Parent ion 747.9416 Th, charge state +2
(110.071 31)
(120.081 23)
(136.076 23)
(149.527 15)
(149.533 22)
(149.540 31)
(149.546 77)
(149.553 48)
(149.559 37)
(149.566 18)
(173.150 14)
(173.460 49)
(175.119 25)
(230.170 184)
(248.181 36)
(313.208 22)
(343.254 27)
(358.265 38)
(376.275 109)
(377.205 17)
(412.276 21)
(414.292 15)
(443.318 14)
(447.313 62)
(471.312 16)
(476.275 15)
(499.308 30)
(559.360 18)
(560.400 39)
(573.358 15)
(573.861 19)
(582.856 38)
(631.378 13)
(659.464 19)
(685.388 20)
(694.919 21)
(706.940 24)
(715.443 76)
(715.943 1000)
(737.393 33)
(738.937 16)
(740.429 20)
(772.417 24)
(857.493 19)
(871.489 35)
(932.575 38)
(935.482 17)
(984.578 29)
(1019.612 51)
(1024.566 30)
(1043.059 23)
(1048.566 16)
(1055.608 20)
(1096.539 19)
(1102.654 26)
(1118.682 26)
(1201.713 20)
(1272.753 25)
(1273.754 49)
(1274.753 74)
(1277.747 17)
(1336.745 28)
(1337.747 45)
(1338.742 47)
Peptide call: (tmt)-M(ox)VSWSVIAK(tmt), 90%
Mods: a TMT 6/10/11-plex tag on the N-terminus, oxidation on M1 and a TMT 6/10/11-plex tag on K9
Molecular formula: C63[13C]8H117N13[15N]2O17S
Calculated monoisotopic mass: 1493.8682 Da
Bonds covered: 7 of 8
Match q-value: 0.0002
Neutral mass: 1493.869 Da
Order not fixed by the main ion series: W4-S5
Annotated peaks: whole tag 230.170 | y1-H2O 358.265 | y1 376.275 | b1 377.205 | b2-CH4SO 412.276 | y2 447.313 | b2 476.275 | b3-CH4SO 499.308 | y3 560.400 | y4 659.464 | b4-CH4SO 685.388 | parent-CH4SO 2+ 715.943 | parent-H2O 2+ 738.937 | b5-CH4SO 772.417 | b6-CH4SO 871.489 | y6 932.575 | b6 935.482 | b7-CH4SO 984.578 | y7 1019.612 | b7 1048.566 | b8-CH4SO 1055.608 | y8 1118.682

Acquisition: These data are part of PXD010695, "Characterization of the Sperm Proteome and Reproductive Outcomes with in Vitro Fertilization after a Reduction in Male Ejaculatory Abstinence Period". Organism of origin: Homo sapiens. Digestion of the proteins employed trypsin. Measured on Orbitrap Fusion (HCD).